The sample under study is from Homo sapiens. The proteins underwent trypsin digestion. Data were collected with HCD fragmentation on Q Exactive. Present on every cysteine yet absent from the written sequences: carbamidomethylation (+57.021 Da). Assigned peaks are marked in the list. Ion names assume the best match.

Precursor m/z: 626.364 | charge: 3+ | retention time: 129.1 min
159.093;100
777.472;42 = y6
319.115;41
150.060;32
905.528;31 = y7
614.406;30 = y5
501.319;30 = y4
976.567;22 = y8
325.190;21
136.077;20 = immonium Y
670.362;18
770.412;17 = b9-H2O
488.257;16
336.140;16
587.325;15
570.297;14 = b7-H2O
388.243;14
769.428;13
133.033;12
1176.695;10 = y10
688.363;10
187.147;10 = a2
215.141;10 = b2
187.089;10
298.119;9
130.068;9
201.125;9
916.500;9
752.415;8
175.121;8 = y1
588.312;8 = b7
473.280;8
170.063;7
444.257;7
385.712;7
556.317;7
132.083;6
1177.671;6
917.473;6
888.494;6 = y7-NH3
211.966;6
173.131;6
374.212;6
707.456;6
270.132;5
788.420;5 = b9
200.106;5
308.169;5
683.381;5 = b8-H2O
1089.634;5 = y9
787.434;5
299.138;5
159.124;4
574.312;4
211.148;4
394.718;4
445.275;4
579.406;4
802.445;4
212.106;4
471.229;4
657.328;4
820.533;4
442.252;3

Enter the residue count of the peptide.
18 residues long.

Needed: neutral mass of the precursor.
1876.070 Da; that is (m/z − 1.00728) times 3.

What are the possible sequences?
1) ITGSAASISLAQYLINVR, confident